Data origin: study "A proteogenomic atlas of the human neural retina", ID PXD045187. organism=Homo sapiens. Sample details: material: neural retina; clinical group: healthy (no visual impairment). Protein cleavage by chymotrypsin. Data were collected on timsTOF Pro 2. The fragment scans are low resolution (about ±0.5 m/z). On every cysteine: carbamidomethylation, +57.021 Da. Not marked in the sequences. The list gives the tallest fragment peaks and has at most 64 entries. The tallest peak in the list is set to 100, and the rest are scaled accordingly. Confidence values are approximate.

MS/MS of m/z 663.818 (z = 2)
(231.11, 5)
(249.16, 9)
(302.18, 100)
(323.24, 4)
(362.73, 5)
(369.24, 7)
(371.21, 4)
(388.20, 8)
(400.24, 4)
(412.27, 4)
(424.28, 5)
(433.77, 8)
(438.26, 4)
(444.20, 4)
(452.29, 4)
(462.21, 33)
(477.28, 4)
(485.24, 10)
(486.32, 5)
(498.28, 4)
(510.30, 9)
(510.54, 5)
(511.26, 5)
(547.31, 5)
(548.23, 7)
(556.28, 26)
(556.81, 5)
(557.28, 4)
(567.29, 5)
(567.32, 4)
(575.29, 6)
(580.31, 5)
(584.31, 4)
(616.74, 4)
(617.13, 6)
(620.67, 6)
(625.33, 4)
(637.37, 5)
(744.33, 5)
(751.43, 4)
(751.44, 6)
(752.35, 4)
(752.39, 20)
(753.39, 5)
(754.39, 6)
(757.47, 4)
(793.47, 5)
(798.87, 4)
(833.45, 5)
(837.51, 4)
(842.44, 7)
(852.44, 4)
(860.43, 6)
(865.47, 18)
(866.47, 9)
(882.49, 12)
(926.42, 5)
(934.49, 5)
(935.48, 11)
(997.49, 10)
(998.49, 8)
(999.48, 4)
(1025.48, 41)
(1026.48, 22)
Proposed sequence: APICNPVLCPW - highly likely
PTMs: only the fixed ones | Intensity explained: 52% | Bond coverage: 4 of 10 | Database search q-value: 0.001 | Species: Homo sapiens | Precursor neutral mass: 1325.621 Da
Labelled peaks:
(231.11, 5) [?]
(249.16, 9) [?]
(302.18, 100) [y2]
(323.24, 4) [?]
(362.73, 5) [?]
(369.24, 7) [?]
(371.21, 4) [?]
(388.20, 8) [?]
(400.24, 4) [?]
(412.27, 4) [?]
(424.28, 5) [b4-H2O]
(433.77, 8) [?]
(438.26, 4) [?]
(444.20, 4) [y3-H2O]
(452.29, 4) [?]
(462.21, 33) [y3]
(477.28, 4) [?]
(485.24, 10) [?]
(486.32, 5) [?]
(498.28, 4) [?]
(510.30, 9) [?]
(510.54, 5) [?]
(511.26, 5) [?]
(547.31, 5) [?]
(548.23, 7) [?]
(556.28, 26) [b5]
(556.81, 5) [?]
(557.28, 4) [?]
(567.29, 5) [?]
(567.32, 4) [?]
(575.29, 6) [y4]
(580.31, 5) [?]
(584.31, 4) [?]
(616.74, 4) [?]
(617.13, 6) [?]
(620.67, 6) [?]
(625.33, 4) [a6]
(637.37, 5) [?]
(744.33, 5) [?]
(751.43, 4) [?]
(751.44, 6) [?]
(752.35, 4) [?]
(752.39, 20) [b7]
(753.39, 5) [?]
(754.39, 6) [?]
(757.47, 4) [?]
(793.47, 5) [?]
(798.87, 4) [?]
(833.45, 5) [?]
(837.51, 4) [a8]
(842.44, 7) [?]
(852.44, 4) [?]
(860.43, 6) [?]
(865.47, 18) [b8]
(866.47, 9) [b8 isotope]
(882.49, 12) [?]
(926.42, 5) [?]
(934.49, 5) [?]
(935.48, 11) [?]
(997.49, 10) [a9]
(998.49, 8) [?]
(999.48, 4) [?]
(1025.48, 41) [b9]
(1026.48, 22) [b9 isotope]